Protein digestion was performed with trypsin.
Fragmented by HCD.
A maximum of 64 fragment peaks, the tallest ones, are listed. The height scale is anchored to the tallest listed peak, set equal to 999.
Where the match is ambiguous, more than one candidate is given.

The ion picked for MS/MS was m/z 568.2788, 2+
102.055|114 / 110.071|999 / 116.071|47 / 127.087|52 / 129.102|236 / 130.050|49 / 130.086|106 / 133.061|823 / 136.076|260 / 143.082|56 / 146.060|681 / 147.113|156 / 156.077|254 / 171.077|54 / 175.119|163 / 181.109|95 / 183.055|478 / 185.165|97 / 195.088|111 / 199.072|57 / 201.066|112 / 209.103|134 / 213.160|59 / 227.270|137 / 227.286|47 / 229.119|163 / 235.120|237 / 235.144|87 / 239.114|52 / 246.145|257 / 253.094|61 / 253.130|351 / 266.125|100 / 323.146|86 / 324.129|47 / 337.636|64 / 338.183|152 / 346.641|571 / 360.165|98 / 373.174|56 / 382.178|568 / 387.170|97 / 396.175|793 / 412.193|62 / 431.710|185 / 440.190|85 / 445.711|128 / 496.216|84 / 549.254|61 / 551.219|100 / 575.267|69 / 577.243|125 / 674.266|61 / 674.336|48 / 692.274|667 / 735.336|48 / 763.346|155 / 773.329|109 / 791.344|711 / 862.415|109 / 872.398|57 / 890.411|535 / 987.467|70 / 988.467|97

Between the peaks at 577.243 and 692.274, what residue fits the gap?
The gap comes to 115.031. The residue that fits is aspartate (D), residue mass 115.027.

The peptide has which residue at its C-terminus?
Asparagine [N].

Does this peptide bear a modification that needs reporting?
None.

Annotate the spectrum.
133.061	y1
246.145	y2
440.190	b4
577.243	b5
692.274	b6
346.641	b6++
791.344	b7
396.175	b7++
890.411	b8
445.711	b8++
229.119	y2-NH3
171.077	b2-H2O
674.266	b6-H2O
337.636	b6-H2O++
773.329	b7-H2O
387.170	b7-H2O++
872.398	b8-H2O
412.193	a4
549.254	a5
763.346	a7
862.415	a8
185.165	internal VL-CO
213.160	internal VL
253.094	internal HD
110.071	H immonium

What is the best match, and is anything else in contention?
TSNHHDVVLN, 99%

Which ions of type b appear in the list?
b4, b5, b6, b7 and b8.

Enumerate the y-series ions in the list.
y1 and y2.